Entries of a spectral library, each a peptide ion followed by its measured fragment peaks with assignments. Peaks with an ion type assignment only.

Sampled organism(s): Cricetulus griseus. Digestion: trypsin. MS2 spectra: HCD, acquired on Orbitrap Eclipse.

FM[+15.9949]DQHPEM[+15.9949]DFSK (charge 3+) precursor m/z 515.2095
231.112=26 [b2-CH4SO+],234.144=70 [y2+],295.111=22 [b2+]
381.213=51 [y3+],403.189=29 [y7-CH4SO++],435.189=60 [y7++]
493.876=51 [prec-CH4SO+++],503.716=34 [y8++],625.261=61 [y10++]
666.775=67 [y11-CH4SO++],698.775=55 [y11++],805.366=72 [y7-CH4SO+]
869.369=100 [y7+]
How sure: 99%